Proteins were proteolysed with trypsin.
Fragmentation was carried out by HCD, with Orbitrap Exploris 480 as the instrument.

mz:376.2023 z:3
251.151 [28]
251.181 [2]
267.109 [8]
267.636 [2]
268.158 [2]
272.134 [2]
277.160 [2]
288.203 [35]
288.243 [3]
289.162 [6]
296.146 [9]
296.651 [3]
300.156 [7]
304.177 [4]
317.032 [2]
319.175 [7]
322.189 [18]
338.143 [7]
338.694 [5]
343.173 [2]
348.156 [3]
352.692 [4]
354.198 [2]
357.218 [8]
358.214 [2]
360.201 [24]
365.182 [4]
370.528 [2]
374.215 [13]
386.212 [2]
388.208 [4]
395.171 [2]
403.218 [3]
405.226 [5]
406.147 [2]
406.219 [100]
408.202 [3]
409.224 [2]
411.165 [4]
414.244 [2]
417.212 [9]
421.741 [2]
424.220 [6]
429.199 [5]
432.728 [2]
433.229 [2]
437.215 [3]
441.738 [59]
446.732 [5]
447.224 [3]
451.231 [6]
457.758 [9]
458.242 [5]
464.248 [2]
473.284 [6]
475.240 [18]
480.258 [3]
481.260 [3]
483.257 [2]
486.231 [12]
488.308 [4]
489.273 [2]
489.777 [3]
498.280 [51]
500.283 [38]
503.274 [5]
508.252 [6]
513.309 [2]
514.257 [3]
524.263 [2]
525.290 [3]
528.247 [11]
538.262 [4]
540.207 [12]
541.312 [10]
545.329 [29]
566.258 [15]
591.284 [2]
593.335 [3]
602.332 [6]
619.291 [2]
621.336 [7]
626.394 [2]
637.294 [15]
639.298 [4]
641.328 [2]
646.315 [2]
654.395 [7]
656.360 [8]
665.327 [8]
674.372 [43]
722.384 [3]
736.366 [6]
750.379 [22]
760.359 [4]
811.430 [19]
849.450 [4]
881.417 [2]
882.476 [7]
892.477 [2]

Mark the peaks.
488.308: y4 | 545.329: y5 | 674.372: y6 | 811.430: y7 | 406.219: y7++ | 882.476: y8 | 441.738: y8++ | 498.280: y9++ | 639.298: b6 | 881.417: b8 | 656.360: y6-H2O | 432.728: y8-H2O++ | 433.229: y8-NH3++ | 489.273: y9-H2O++ | 370.528: precursor-NH3+++ | 300.156: int. EGL | 322.189: int. LAH | 338.143: int. AHE | 395.171: int. AHEG | 429.199: int. EGLE | 437.215: int. HEGL | 451.231: int. LAHE

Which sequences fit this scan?
MLAHEGLEVK [secure, 99%]
Probable co-eluting peptide: ARDVVIVGAAR (3+), giving 343.173: b3 | 374.215: y4 | 473.284: y5 | 541.312: b5 | 654.395: b6